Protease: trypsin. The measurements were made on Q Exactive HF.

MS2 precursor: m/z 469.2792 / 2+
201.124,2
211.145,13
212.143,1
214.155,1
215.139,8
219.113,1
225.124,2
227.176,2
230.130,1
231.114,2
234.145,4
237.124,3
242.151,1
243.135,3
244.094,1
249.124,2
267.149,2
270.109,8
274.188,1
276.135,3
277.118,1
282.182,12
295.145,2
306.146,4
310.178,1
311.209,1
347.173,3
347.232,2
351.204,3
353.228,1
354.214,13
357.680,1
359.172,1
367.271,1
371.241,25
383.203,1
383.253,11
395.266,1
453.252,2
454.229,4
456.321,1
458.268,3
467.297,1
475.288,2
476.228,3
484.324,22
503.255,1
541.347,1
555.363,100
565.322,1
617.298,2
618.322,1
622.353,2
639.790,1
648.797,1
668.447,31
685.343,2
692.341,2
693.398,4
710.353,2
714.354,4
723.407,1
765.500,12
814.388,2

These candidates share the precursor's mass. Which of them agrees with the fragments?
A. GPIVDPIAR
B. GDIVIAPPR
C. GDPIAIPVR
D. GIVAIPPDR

It's C: GDPIAIPVR. b and y ions with a match: 0 for A, 2 for B, 9 for C and 0 for D.

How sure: 0.99
Peak assignments: internal PI (211.145) | b3 (270.109) | y2 (274.188) | internal PIA (282.182) | y3-H2O (353.228) | y3-NH3 (354.214) | y3 (371.241) | y7++ (383.253) | internal PIAI (395.266) | b5 (454.229) | y4-NH3 (467.297) | y4 (484.324) | y5 (555.363) | y6 (668.447) | y7 (765.500)